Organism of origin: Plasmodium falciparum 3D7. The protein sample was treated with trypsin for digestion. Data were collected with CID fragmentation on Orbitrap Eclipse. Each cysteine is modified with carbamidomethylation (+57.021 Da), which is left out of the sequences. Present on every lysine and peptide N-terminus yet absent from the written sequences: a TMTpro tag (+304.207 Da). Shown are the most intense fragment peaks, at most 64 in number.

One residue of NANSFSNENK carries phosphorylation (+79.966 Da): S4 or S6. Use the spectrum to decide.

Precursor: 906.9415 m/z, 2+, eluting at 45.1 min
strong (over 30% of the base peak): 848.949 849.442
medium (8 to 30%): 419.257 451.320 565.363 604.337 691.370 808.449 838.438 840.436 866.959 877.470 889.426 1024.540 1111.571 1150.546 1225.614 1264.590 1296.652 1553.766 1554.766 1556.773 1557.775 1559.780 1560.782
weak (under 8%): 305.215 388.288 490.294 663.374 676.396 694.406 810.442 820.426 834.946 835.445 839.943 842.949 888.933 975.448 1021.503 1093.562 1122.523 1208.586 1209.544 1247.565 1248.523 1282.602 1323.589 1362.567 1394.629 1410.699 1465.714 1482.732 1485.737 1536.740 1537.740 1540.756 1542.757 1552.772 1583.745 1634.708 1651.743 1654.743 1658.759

There is a fit between b4 at 691.370, b5 at 838.438 and y5 at 975.448 and S6, and none between b4 at 691.370, b5 at 838.438 and y5 at 975.448 and S4. The position is S6, as in NANSFS(ph)NENK.

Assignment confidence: confident
Explained peaks: 305.215 is intact tag, 419.257 is b1, 451.320 is y1, 490.294 is b2, 565.363 is y2, 604.337 is b3, 663.374 is a4, 676.396 is y3-H2O, 691.370 is b4, 694.406 is y3, 808.449 is y4, 810.442 is a5, 820.426 is b5-H2O, 838.438 is b5, 877.470 is y5-H3PO4, 975.448 is y5, 1021.503 is b7-H3PO4, 1024.540 is y6-H3PO4, 1111.571 is y7-H3PO4, 1122.523 is y6, 1150.546 is b8-H3PO4, 1209.544 is y7, 1225.614 is y8-H3PO4, 1248.523 is b8, 1264.590 is b9-H3PO4, 1296.652 is y9-H3PO4, 1323.589 is y8, 1362.567 is b9, 1394.629 is y9